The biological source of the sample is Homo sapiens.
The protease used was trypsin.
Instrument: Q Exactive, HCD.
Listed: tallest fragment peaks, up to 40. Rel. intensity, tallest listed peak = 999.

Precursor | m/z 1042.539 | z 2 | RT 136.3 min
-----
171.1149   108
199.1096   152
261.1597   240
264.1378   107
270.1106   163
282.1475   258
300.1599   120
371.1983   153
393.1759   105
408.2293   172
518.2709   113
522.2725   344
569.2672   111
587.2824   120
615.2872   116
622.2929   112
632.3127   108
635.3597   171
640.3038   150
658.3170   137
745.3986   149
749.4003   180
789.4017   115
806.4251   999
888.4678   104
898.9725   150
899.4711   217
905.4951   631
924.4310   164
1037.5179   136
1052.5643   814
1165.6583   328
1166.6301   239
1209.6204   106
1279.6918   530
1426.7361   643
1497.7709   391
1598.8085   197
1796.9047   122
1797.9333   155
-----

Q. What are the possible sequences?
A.
- GTEPTTAFNLFVGNLNFNK (high, 99%)

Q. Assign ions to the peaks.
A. 806.43 = y7, 1052.56 = y9, 1426.74 = y12, 905.50 = y8, 1279.69 = y11, 1497.77 = y13, 522.27 = y4, 1165.66 = y10, 282.15 = internal-PTT-H2O, 261.16 = y2, 899.47 = y16^2 isotope, 749.40 = y6, 408.23 = y3, 635.36 = y5, 270.11 = b3-H2O, 371.20 = internal-PTTA, 199.11 = internal-PT, 898.97 = y16^2, 640.30 = b7-H2O, 658.32 = b7, 587.28 = b6, 300.16 = internal-PTT, 789.40 = y7-NH3, 518.27 = y9-NH3^2, 569.27 = b6-H2O, 632.31 = internal-PTTAFN, 171.11 = internal-PT-CO, 888.47 = y8-NH3

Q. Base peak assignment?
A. m/z 806.4251 is due to y7, that is, the last 7 residues (GNLNFNK), charge 1+.

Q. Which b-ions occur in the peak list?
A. b6 and b7.

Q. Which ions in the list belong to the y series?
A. y2, y3, y4, y5, y6, y7, y8, y9, y10, y11, y12, y13 and y16.

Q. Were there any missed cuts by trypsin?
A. Missed cleavages: none.